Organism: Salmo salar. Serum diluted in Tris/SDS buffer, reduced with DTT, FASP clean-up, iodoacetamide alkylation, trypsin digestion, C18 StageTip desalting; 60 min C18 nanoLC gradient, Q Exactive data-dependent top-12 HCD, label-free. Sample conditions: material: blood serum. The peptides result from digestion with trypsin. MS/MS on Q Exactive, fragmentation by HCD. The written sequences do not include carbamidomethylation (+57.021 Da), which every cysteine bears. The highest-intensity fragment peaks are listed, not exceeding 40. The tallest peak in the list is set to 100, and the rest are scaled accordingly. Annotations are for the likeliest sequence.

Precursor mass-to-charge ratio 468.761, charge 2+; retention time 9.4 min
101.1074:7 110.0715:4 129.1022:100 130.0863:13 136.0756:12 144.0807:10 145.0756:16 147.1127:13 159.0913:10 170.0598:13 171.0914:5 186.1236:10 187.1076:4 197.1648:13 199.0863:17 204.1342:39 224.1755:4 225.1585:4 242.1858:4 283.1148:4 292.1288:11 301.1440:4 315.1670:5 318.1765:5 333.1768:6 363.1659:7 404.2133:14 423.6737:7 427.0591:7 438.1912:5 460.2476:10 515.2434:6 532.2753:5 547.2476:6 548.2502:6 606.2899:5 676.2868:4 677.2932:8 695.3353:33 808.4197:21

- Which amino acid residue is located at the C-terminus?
  Lysine, i.e. K.

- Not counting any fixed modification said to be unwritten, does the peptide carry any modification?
  No.

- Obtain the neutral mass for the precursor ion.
  The value is 935.507 Da, the product of (m/z − 1.00728) and 2.

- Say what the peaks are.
  - 147.11: y1
- 204.13: y2
- 333.18: y3
- 404.21: y4
- 532.28: y5
- 695.34: y6
- 808.42: y7
- 242.19: b2
- 129.10: y1-H2O
- 130.09: y1-NH3
- 186.12: y2-H2O
- 187.11: y2-NH3
- 315.17: y3-H2O
- 515.24: y5-NH3
- 224.18: b2-H2O
- 225.16: b2-NH3
- 101.11: a1
- 460.25: p-NH3++
- 292.13: internal YQ
- 363.17: internal YQA
- 136.08: imm Y

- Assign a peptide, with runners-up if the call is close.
  KLYQAEGK
Estimated probability: 99%

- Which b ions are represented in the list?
  b2.

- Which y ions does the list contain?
  y1, y2, y3, y4, y5, y6 and y7.

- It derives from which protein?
  Apolipoprotein B-100 (LOC106571178, A0A1S3M854), residues 441 to 448.

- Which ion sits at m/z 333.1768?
  The signal at m/z 333.1768 corresponds to y3, namely the last 3 residues (EGK), charge 1+.